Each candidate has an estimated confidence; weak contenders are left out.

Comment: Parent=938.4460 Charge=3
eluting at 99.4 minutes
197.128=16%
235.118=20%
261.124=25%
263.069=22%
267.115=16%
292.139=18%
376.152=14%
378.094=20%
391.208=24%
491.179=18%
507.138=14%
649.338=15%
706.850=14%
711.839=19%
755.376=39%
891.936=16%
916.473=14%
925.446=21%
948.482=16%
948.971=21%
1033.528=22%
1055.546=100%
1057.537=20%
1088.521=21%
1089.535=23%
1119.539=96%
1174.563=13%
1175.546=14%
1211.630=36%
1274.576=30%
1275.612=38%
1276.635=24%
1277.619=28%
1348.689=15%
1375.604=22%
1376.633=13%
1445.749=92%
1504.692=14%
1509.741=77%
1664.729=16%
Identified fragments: {"y10-CH4SO": 1055.546, "y10": 1119.539, "y14-CH4SO": 1445.749, "y14": 1509.741, "y14²⁺": 755.376, "y12-CH4SO": 1211.630, "b2": 261.124, "internal PHGV": 391.208, "y19²⁺": 1033.528, "internal M[Oxidation]DD": 378.094, "b4": 491.179, "internal PHG": 292.139, "y16²⁺": 891.936, "b2-CH4SO": 197.128, "y17²⁺": 948.482, "y13-CH4SO": 1348.689, "internal M[Oxidation]DDE": 507.138, "y17-CH4SO²⁺": 916.473, "b3": 376.152, "b21-H2O²⁺": 1175.546, "y13²⁺": 706.850}
Candidates:
* IM[Oxidation]DDEQGLLC[Carbamidomethyl]IPHGVPTM[Oxidation]QSIEAAR - probable, 90%
PTMs: oxidation on M2, carbamidomethylation on C10 and oxidation on M18; Elemental formula: C117H193N33O41S3; Monoisotopic mass: 2812.3194 Da; Intensity explained: 64%; Backbone bonds with an ion: 9 of 24; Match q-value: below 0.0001; From protein: Plasminogen receptor (KT) (MEDL_8679, A0A8S3QFW2); Organism: Mytilus edulis

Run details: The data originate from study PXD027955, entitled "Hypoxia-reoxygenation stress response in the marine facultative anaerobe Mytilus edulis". Sample species: Mytilus edulis. Conditions of this sample: material: digestive gland mitochondria; extract: phosphoprotein enrichment; treatment: hypoxia-reoxygenation (10 min anoxia, 15 min reoxygenation). Protease for the digest: trypsin. Instrument used: Q Exactive.